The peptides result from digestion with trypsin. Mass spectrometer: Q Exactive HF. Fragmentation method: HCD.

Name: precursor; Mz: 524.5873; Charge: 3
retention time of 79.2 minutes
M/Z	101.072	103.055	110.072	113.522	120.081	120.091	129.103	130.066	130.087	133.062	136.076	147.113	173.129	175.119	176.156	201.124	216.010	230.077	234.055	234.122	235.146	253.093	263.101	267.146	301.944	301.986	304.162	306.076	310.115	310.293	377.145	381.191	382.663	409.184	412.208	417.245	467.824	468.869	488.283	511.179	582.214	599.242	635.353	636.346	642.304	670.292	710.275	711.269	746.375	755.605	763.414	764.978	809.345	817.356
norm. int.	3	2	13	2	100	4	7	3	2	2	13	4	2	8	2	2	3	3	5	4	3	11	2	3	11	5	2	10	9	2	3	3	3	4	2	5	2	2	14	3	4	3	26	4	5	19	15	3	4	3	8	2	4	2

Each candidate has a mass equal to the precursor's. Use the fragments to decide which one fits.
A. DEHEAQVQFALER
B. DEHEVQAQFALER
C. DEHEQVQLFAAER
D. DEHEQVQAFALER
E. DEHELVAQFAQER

Select A (DEHEAQVQFALER). Compare the matched b and y ions: 10 for A, 8 for B, 3 for C, 6 for D and 3 for E.

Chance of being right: 0.99
Matched peaks: imm. Q at 101.072 | imm. H at 110.072 | imm. F at 120.081 | y1 at 175.119 | y2 at 304.162 | y3 at 417.245 | y4 at 488.283 | b4 at 511.179 | b5 at 582.214 | y5 at 635.353 | b6 at 710.275 | y6 at 763.414 | b7 at 809.345